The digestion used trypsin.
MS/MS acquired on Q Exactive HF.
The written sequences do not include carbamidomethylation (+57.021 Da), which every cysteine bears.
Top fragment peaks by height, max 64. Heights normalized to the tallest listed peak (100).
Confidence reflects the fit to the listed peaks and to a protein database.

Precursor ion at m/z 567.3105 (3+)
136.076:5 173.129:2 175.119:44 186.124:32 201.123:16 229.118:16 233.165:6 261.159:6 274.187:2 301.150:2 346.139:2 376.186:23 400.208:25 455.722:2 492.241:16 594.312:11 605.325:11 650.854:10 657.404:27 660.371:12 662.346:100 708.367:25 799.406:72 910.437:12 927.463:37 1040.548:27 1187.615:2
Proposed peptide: VGKDLFIQHGLTTN(deam)R
Confidence: 99%
Other contenders: nothing close
Share of listed intensity explained: 93%
Bonds covered: 10 of 14
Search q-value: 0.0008
Measured neutral mass: 1698.910 Da
Fragment matches: y1 175.12; y4 492.24; y5 605.33; y6 662.35; y7 799.41; y7++ 400.21; y8 927.46; y9 1040.55; y10 1187.62; y10++ 594.31; y11++ 650.85; y12++ 708.37; b6 660.37; y8-NH3 910.44; y8-NH3++ 455.72; int GK 186.12; int DL-CO 201.12; int DL 229.12; int LF-CO 233.17; int LF 261.16; int GKD 301.15; int DLF 376.19